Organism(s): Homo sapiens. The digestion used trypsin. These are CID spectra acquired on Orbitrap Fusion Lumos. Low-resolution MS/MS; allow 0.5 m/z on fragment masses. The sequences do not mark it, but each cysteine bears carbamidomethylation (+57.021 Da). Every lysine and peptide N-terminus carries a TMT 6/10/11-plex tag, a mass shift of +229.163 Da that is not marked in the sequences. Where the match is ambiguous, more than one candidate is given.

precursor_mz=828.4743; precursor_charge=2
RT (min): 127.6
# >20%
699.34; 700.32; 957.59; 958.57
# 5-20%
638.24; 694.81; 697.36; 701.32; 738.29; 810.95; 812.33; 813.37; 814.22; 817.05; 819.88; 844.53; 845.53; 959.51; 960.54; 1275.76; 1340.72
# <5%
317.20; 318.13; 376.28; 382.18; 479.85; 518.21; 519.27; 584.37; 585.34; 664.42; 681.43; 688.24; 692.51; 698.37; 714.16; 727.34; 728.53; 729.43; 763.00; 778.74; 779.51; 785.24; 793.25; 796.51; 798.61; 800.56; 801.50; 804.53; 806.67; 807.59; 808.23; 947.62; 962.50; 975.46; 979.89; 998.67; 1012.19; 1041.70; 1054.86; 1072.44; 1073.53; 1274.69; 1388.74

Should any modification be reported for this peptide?
No modifications to list.

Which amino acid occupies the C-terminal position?
Y = tyrosine.

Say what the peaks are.
b1 317.20 | y3 382.18 | b4 584.37 | b5 697.36 | y6 699.34 | y7 812.33 | b6 844.53 | b7 957.59 | y8 959.51 | y8+i 960.54 | b10 1274.69

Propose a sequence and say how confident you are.
SPGIIFIPGYLSY
Assignment confidence: 99%

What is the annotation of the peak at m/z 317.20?
m/z 317.20 is due to b1, that is, the first residue (S), charge 1+.

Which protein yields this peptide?
Palmitoyl-protein thioesterase ABHD10, mitochondrial (ABHD10, Q9NUJ1), residues 75 to 87.

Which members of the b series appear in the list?
b1, b4, b5, b6, b7 and b10.

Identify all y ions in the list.
y3, y6, y7 and y8.